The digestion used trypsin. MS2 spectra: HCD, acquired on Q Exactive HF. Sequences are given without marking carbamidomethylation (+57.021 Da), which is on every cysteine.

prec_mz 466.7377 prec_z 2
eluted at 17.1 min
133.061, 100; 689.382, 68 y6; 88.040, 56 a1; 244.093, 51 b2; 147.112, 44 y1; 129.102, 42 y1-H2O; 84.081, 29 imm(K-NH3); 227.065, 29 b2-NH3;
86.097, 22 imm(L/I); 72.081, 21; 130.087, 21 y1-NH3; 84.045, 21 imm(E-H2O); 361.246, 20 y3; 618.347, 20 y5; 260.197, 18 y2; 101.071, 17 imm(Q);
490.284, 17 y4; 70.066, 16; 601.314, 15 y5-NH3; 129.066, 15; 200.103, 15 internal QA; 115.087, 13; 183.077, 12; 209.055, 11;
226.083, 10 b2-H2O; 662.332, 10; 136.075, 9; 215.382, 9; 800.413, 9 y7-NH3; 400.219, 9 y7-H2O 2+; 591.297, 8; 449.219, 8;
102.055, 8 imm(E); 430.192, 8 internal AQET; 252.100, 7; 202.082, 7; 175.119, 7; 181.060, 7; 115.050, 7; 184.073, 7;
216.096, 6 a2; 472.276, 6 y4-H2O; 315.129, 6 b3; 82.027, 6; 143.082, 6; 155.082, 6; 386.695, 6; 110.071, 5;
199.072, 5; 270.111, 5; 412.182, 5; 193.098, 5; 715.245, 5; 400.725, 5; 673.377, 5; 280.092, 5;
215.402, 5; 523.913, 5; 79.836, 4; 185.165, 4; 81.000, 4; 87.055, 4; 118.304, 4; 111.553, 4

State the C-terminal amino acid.
Lysine, i.e. K.

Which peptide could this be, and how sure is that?
DQAQETLK
ID confidence: 0.99

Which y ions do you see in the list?
y1, y2, y3, y4, y5 and y6.